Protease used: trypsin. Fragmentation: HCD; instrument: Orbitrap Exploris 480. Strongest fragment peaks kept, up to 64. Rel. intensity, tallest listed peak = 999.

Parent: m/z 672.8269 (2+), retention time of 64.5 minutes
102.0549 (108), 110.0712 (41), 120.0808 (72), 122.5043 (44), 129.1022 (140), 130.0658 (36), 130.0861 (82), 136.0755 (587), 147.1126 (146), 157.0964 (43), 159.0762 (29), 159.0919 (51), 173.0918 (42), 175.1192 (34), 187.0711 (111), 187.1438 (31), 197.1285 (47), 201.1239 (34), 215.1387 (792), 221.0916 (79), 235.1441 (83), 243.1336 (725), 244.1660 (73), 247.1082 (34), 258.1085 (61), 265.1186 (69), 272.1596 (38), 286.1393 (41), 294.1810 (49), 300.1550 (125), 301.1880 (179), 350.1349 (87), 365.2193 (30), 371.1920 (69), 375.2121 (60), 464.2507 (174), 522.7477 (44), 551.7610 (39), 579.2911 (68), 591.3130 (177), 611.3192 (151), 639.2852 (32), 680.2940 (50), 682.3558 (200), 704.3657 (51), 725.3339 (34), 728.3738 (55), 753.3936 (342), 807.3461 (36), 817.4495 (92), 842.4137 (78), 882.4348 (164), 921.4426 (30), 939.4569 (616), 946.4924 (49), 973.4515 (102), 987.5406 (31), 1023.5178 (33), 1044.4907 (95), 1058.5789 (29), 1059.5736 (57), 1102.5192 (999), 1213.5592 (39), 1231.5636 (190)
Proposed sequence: IEYGEAAFYGPK [near certain]
Modifications: none
Calculated mass: 1343.6398 Da
Precursor mass error: -0.4 ppm
Neutral mass: 1343.639 Da
Marked peaks:
102.0549	imm(E)
120.0808	imm(F)
129.1022	y1-H2O
130.0861	y1-NH3
136.0755	imm(Y)
147.1126	y1
159.0762	internal-GE-CO
187.0711	internal-GE
215.1387	a2
221.0916	internal-YG
243.1336	b2
244.1660	y2
258.1085	internal-GEA
301.1880	y3
350.1349	internal-EYG
464.2507	y4
551.7610	y10²⁺
611.3192	y5
682.3558	y6
753.3936	y7
882.4348	y8
921.4426	y9-H2O
939.4569	y9
1102.5192	y10
1213.5592	y11-H2O
1231.5636	y11
Probably mixed in: GVELEINSTNIR (2+, m/z 672.86): b2 157.0964, y1 175.1192, b3 286.1393, y6 704.3657, y7 817.4495, y8 946.4924, y9 1059.5736